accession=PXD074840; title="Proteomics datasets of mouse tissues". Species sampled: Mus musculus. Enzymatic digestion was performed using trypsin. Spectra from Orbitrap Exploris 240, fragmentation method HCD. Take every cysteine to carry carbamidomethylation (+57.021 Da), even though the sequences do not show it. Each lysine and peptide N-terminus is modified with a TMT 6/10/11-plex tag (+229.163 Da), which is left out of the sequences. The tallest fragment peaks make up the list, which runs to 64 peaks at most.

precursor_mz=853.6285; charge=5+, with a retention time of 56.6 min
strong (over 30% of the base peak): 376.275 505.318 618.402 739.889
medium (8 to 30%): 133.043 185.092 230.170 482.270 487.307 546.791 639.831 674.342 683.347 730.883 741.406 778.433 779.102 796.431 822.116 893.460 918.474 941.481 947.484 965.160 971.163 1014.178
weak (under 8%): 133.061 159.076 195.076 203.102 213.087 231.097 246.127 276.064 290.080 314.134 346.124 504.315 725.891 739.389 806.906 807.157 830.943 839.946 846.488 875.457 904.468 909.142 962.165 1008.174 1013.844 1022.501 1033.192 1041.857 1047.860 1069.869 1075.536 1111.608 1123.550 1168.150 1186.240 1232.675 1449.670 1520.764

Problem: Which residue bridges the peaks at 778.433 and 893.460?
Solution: The peaks are 115.027 apart, matching aspartate (D) with residue mass 115.027.

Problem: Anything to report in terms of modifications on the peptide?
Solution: No modification to report.

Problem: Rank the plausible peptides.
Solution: TKCDEWSIISEGKIECESAETTEDCIEK
How sure: 99%

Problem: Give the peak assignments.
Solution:
133.043	imm. C(cam)
159.076	internal SA
185.092	internal TT-H2O
203.102	internal TT
213.087	internal ET-H2O
230.170	intact tag
231.097	internal ET
276.064	internal CD
290.080	internal EC
346.124	internal TED
376.275	y1
482.270	b4++
487.307	y2-H2O
505.318	y2
546.791	b5++
618.402	y3
639.831	b6++
674.342	b7-H2O++
683.347	b7++
730.883	b8-H2O++
739.889	b8++
741.406	b13+++
778.433	y4
779.102	b14+++
796.431	b9++
822.116	b15+++
830.943	b10-H2O++
839.946	b10++
875.457	b16+++
893.460	y5
904.468	b11++
918.474	b17+++
947.484	b18+++
971.163	b19+++
1014.178	b20+++
1022.501	y6
1047.860	b21+++
1111.608	b13++
1123.550	y7
1168.150	b14++
1232.675	b15++
1520.764	b20++

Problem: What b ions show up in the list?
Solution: b4, b5, b6, b7, b8, b9, b10, b11, b13, b14, b15, b16, b17, b18, b19, b20 and b21.

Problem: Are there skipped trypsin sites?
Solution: missed=2; after K2 and K13.

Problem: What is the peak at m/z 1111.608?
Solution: m/z 1111.608 is due to b13++, that is, the first 13 residues (TKCDEWSIISEGK), charge 2+.